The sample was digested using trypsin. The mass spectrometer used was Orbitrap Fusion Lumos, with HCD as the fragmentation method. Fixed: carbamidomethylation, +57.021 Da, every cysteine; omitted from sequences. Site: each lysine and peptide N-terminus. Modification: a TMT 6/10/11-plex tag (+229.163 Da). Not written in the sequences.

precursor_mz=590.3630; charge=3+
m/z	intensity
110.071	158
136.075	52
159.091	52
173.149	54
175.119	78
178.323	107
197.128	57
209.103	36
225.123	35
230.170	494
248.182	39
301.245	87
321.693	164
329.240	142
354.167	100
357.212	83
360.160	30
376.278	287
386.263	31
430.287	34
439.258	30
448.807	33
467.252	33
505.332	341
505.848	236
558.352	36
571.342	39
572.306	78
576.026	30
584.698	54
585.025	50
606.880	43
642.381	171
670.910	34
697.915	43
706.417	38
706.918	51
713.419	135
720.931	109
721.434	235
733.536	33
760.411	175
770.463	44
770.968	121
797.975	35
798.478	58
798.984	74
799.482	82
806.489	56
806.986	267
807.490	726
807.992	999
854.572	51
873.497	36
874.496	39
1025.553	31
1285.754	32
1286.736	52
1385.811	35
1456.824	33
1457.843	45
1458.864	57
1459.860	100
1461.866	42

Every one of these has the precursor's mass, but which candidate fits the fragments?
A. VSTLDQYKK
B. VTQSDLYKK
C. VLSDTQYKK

B, peptide VTQSDLYKK. Totals of matched b and y ions: 6 for A, 9 for B and 6 for C.

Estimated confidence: 99%
What each peak is:
imm(Y)	136.075
intact tag	230.170
a1	301.245
b1	329.240
y1	376.278
b2	430.287
y3++	448.807
b3	558.352
precursor-NH3+++	584.698
y8++	720.931
y2	733.536
b5	760.411
b6	873.497
b6 iso1	874.496